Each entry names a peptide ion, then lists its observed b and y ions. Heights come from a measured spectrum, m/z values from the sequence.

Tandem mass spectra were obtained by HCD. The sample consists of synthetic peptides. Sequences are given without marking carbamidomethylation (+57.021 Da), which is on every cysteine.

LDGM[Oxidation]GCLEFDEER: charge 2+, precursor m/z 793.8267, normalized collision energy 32
- 175.119 | 20 y1
- 229.118 | 14 b2
- 286.140 | 35 b3
- 304.162 | 26 y2
- 433.204 | 32 y3
- 490.197 | 3 b5
- 548.231 | 29 y4
- 549.232 | 7 y8^2+
- 577.743 | 2 y9^2+
- 650.227 | 6 b6
- 651.260 | 4 y10^2+
- 679.771 | 4 y11^2+
- 695.299 | 69 y5
- 737.285 | 1 y12^2+
- 763.311 | 2 b7
- 824.342 | 80 y6
- 937.426 | 64 y7
- 1097.457 | 35 y8
- 1154.478 | 100 y9
- 1301.514 | 3 y10
- 1358.535 | 7 y11
- 1473.562 | 5 y12

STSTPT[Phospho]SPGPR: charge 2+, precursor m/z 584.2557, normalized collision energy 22
- 189.087 | 33 b2
- 276.119 | 3 b3
- 329.193 | 2 y3
- 377.167 | 20 b4
- 396.176 | 37 y7^2+
- 426.246 | 13 y4
- 446.700 | 9 y8^2+
- 490.216 | 31 y9^2+
- 513.278 | 7 y5
- 540.740 | 7 y10^2+
- 791.345 | 100 y7
- 892.392 | 15 y8
- 979.424 | 39 y9

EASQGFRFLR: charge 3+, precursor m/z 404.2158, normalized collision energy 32
- 175.119 | 42 y1
- 288.203 | 7 y2
- 296.190 | 6 y4^2+
- 369.724 | 7 y5^2+
- 398.235 | 100 y6^2+
- 435.271 | 15 y3
- 462.264 | 31 y7^2+
- 505.780 | 95 y8^2+
- 541.299 | 21 y9^2+

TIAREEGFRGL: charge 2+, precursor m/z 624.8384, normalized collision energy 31
- 132.102 | 14 y1
- 189.123 | 29 y2
- 215.139 | 64 b2
- 442.277 | 21 b4
- 517.773 | 33 y9^2+
- 530.780 | 100 b9^2+
- 549.314 | 86 y5
- 559.291 | 26 b10^2+
- 571.320 | 29 b5
- 678.357 | 62 y6
- 700.362 | 64 b6
- 807.400 | 76 y7
- 904.452 | 62 b8

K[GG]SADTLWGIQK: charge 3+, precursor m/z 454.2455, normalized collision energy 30
- 147.113 | 16 y1
- 275.171 | 16 y2
- 309.148 | 3 b5^2+
- 316.182 | 9 y5^2+
- 330.177 | 5 b2
- 372.724 | 2 y6^2+
- 388.255 | 8 y3
- 401.214 | 6 b3
- 445.277 | 66 y4
- 516.241 | 14 b4
- 617.289 | 68 b5
- 631.356 | 100 y5
- 730.373 | 31 b6
- 744.440 | 5 y6
- 845.488 | 2 y7
- 973.474 | 2 b8

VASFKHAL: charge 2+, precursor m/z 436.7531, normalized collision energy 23
- 132.102 | 6 y1
- 171.113 | 59 b2
- 203.139 | 13 y2
- 258.145 | 8 b3
- 335.687 | 6 b6^2+
- 340.198 | 19 y3
- 351.700 | 51 y6^2+
- 371.206 | 26 b7^2+
- 387.219 | 67 y7^2+
- 468.293 | 10 y4
- 533.308 | 2 b5
- 615.361 | 12 y5
- 670.367 | 6 b6
- 702.393 | 100 y6
- 741.404 | 4 b7
- 773.430 | 38 y7